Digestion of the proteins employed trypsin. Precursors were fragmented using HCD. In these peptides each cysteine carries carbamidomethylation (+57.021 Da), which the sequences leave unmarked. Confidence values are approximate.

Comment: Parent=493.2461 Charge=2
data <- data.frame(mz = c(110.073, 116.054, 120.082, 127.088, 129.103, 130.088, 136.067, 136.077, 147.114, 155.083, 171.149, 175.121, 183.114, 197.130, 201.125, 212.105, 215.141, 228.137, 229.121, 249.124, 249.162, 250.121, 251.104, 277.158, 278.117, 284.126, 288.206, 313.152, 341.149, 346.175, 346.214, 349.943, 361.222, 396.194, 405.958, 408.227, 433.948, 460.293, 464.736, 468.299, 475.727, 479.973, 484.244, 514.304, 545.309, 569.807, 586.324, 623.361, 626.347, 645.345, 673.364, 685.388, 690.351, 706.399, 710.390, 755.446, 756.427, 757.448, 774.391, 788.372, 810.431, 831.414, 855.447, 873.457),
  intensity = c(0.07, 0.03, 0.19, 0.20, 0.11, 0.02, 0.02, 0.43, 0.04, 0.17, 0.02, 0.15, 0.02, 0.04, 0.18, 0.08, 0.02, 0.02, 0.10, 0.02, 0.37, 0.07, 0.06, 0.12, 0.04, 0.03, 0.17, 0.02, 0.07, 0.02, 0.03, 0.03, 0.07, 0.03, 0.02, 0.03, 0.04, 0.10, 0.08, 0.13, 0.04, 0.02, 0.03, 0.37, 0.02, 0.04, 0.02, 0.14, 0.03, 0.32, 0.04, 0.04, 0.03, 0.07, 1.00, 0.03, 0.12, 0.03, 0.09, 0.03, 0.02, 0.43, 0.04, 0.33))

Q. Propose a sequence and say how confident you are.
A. GPGEMPEIR (secure)

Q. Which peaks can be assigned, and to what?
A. 127.088 (a2), 155.083 (b2), 175.121 (y1), 212.105 (b3), 284.126 (internal PGE), 288.206 (y2), 313.152 (a4), 341.149 (b4), 464.736 (y8 2+), 484.244 (parent-H2O 2+), 514.304 (y4), 645.345 (y5), 774.391 (y6), 831.414 (y7)

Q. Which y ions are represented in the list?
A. y1, y2, y4, y5, y6, y7 and y8.